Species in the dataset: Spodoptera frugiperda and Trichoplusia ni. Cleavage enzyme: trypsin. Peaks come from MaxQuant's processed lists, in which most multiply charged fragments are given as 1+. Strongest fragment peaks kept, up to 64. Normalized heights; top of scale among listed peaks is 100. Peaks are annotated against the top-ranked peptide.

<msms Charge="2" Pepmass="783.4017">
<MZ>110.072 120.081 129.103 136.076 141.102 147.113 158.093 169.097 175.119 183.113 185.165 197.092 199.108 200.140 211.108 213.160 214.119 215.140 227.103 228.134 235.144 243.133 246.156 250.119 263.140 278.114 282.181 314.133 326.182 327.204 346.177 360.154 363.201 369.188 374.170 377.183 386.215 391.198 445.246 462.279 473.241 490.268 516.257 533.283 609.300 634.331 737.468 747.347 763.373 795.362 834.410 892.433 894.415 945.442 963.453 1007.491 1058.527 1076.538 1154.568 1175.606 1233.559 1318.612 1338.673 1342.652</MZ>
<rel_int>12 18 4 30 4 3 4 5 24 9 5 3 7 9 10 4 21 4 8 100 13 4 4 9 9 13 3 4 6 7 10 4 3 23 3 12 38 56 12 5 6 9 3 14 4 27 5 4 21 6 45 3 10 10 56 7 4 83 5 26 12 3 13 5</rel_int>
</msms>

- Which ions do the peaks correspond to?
  imm(F) 120.08; imm(Y) 136.08; y1-NH3 158.09; y1 175.12; internal VI-CO 185.17; a2 200.14; b2-NH3 211.11; internal VI 213.16; internal IE-CO 215.14; b2 228.13; internal YV-CO 235.14; internal IE 243.13; internal NY-CO 250.12; internal YV 263.14; internal NY 278.11; internal TFP 346.18; a3 363.20; y4-NH3 369.19; b3-NH3 374.17; internal NYV 377.18; y4 386.22; b3 391.20; b4-NH3 473.24; b4 490.27; y5-NH3 516.26; y5 533.28; y6 634.33; y7 763.37; y8 834.41; y9-H2O 945.44; y9 963.45; y10-H2O 1058.53; y10 1076.54; y11 1175.61; y12 1338.67

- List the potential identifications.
  LNYVIEAETFPGGR
Confidence: very high

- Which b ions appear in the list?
  b2, b3 and b4.

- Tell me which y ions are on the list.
  y1, y4, y5, y6, y7, y8, y9, y10, y11 and y12.